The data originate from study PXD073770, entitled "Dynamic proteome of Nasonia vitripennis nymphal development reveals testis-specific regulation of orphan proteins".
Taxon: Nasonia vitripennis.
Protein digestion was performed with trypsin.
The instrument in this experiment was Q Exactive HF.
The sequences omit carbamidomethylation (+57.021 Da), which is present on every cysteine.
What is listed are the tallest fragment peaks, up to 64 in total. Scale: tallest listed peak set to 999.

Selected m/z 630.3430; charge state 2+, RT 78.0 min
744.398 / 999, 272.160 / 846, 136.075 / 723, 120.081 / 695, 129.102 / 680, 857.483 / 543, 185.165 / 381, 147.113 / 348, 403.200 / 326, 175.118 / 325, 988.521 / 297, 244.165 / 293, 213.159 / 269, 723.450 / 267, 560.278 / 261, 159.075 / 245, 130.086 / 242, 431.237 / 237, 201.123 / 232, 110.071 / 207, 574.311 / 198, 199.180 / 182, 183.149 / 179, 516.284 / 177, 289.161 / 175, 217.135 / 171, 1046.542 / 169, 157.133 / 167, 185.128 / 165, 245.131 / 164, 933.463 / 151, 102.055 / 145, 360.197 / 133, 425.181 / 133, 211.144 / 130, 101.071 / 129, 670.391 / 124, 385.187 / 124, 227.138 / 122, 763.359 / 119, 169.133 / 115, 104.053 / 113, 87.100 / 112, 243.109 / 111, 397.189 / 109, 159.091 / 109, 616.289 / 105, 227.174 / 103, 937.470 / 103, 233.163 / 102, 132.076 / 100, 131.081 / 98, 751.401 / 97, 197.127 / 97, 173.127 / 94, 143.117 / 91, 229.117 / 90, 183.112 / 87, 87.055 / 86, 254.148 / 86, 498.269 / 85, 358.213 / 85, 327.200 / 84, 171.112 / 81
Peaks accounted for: 175.118 y1; 289.161 y3; 360.197 y4; 431.237 y5; 560.278 y6; 744.398 y8; 857.483 y9; 988.521 y10; 159.075 b2; 272.160 b3; 403.200 b4; 516.284 b5; 254.148 b3-H2O; 385.187 b4-H2O; 498.269 b5-H2O; 131.081 a2; 244.165 a3; 358.213 LMI internal; 102.055 imm E; 104.053 imm M
Top hit: SALMILAEAAGGR (firm)
Formula: C53H94N16O17S
Precursor mass error: +0.9 ppm
Matched intensity: 40%
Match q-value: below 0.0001
Source protein: Serpin domain-containing protein (A0A7M7H4H3)
Protein positions: 481-493
Species: Nasonia vitripennis
Measured neutral mass: 1258.671 Da
Likely co-fragmented peptide: IVLGLFGEDAPK/2 at m/z 629.86, with 147.113 y1; 213.159 b2; 616.289 y6; 763.359 y7; 933.463 y9; 1046.542 y10